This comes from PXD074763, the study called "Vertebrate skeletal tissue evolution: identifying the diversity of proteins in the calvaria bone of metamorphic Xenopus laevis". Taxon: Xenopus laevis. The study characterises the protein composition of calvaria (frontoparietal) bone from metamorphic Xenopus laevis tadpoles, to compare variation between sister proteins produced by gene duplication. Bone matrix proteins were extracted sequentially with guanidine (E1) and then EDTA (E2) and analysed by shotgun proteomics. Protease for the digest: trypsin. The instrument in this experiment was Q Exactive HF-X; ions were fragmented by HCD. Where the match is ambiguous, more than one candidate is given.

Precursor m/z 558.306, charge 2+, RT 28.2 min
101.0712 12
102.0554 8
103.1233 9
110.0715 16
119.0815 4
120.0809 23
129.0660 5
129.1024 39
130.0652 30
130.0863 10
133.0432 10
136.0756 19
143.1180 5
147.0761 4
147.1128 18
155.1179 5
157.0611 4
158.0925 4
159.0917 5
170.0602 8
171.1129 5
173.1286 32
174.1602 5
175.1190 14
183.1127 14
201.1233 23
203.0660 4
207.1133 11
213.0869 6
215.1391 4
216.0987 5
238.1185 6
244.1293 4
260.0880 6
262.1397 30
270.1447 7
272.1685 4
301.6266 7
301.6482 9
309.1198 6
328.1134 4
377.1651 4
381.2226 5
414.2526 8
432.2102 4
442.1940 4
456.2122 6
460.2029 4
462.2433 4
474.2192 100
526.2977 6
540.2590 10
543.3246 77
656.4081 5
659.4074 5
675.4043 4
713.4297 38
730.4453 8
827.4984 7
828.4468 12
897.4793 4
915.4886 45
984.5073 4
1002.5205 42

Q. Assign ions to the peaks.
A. 543.3246 is y5, 915.4886 is y9, 1002.5205 is y10, 713.4297 is y7, 173.1286 is a2, 201.1233 is b2, 175.1190 is y1, 183.1127 is b2-H2O, 270.1447 is b3-H2O, 526.2977 is y5-NH3, 260.0880 is int(SN(deam)G), 656.4081 is y6, 171.1129 is int(GL), 143.1180 is int(GL-CO), 203.0660 is int(SN(deam)), 897.4793 is y9-H2O, 984.5073 is y10-H2O, 460.2029 is b5, 442.1940 is b5-H2O, 158.0925 is y1-NH3, 432.2102 is a5, 272.1685 is y5²⁺

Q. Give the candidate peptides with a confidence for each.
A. ISSN(deam)GLPTGIR
P(correct): 99%

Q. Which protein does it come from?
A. Plasma kallikrein B1 isoform X1 (klkb1.L, A0A8J1M5A3), residues 349 to 359.

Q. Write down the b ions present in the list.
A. b2 and b5.

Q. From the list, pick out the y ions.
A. y1, y5, y6, y7, y9 and y10.

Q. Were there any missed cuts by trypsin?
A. No.